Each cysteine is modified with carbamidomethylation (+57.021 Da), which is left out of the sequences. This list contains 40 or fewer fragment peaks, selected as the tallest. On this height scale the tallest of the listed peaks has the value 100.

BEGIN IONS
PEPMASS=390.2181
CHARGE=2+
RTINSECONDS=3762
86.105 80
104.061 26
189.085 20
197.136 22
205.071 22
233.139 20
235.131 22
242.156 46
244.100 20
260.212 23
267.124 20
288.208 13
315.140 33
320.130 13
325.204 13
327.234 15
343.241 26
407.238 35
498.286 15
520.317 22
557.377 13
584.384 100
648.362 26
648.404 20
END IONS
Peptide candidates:
1. MGALM[Oxidation]LK (highly likely)
PTMs: oxidation on M5 | Share of listed intensity explained: 28% | Measured neutral mass: 778.422 Da
Identified fragments: 584.384 is y6-CH4SO, 407.238 is y3, 648.362 is y6, 520.317 is y4

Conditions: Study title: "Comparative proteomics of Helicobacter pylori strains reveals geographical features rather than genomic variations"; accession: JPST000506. Cleavage enzyme: trypsin.